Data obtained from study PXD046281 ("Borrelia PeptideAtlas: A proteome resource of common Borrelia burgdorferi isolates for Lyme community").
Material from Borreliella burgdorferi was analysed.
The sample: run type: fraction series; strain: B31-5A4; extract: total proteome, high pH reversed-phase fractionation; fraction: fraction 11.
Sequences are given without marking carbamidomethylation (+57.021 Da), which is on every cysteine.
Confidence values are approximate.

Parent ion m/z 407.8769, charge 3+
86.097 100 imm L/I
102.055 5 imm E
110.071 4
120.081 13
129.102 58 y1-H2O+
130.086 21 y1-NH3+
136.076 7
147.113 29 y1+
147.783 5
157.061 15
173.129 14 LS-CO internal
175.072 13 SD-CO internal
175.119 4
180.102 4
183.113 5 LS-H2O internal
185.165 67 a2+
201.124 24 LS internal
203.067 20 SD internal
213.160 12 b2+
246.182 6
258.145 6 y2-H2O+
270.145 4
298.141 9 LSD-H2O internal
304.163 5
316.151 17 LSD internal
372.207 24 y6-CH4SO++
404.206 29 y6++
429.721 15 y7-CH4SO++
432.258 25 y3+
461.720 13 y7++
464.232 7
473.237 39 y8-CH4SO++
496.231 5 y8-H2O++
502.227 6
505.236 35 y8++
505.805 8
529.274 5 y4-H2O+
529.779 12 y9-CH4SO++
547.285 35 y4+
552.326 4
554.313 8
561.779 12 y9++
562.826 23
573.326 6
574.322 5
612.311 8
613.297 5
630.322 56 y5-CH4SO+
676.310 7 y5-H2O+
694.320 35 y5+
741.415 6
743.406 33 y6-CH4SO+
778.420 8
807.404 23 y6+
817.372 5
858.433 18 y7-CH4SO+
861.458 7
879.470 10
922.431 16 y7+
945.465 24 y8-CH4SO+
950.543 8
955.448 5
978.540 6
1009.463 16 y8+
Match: VLSDLM[Oxidation]DREK
Probability: 0.99
Elemental formula: C50H88N14O19S
Error: +1.5 ppm
Share of listed intensity explained: 81%
Backbone bonds with an ion: 8 of 9